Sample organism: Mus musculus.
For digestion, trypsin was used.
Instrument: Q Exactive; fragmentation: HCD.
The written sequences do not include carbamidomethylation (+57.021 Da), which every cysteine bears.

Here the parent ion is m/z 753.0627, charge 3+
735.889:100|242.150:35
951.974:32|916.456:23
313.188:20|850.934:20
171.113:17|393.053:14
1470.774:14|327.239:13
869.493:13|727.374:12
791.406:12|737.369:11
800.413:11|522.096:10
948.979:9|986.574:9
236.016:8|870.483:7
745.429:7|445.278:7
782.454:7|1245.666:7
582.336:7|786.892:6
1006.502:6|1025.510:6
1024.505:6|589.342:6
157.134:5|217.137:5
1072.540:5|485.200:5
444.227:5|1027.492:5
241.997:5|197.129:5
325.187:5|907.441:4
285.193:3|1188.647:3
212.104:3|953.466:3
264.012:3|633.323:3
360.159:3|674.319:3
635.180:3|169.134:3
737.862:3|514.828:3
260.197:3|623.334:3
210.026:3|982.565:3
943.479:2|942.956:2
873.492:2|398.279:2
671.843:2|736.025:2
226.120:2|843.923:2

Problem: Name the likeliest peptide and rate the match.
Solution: IGAIAMTEPGAGSDLQGVRTNAK
How sure: almost certain

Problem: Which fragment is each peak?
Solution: b2 171.113, int PGA 226.120, b3 242.150, int GAIA 313.188, int PGAGSD 485.200, y5 589.342, y12++ 623.334, y15-NH3++ 727.374, y15++ 735.889, y7 745.429, y16-H2O++ 791.406, y16++ 800.413, y17++ 850.934, y8 873.492, y18-H2O++ 907.441, y18++ 916.456, y19-H2O++ 942.956, y19++ 951.974, y9 986.574, y22++ 1072.540, y11 1188.647, y12 1245.666, y15 1470.774

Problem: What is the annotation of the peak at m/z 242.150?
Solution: Ion: b3. m/z: 242.150. Corresponds to the first 3 residues (IGA), charge 1+.

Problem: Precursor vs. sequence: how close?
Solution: The theoretical m/z is 753.0584, which gives an error of +5.8 ppm.

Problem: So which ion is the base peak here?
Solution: m/z 735.889 is identified as y15++, representing the last 15 residues (PGAGSDLQGVRTNAK), charge 2+.

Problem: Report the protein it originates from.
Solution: Long-chain specific acyl-CoA dehydrogenase, mitochondrial (Acadl, P51174), residues 167 to 189.